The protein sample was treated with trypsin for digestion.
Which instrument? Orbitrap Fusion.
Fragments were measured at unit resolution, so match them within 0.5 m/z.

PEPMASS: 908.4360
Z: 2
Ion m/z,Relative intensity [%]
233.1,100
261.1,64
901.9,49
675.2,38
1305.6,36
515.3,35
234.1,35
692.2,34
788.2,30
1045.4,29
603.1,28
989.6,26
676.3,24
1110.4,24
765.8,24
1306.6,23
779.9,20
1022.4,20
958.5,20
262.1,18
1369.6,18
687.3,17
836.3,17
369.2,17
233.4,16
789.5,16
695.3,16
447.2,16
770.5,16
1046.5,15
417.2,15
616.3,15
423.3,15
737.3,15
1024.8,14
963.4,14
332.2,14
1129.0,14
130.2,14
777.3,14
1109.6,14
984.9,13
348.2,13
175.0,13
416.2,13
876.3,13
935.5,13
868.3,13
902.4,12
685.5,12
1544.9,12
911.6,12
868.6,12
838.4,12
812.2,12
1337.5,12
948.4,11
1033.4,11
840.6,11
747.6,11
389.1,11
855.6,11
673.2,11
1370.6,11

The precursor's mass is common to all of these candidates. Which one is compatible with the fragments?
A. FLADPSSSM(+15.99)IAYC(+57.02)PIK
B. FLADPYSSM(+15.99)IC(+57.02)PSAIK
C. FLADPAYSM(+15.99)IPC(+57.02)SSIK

B, namely FLADPYSSM(+15.99)IC(+57.02)PSAIK. Matched ions (b and y): 5 for A, 11 for B and 5 for C.

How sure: 0.99
Peak annotations:
mz,ion
515.3,y5
675.2,y6
788.2,y7
935.5,y8
1022.4,y9
1109.6,y10
1369.6,y12
685.5,y12^2
261.1,b2
332.2,b3
447.2,b4
233.1,a2
1370.6,y12 iso1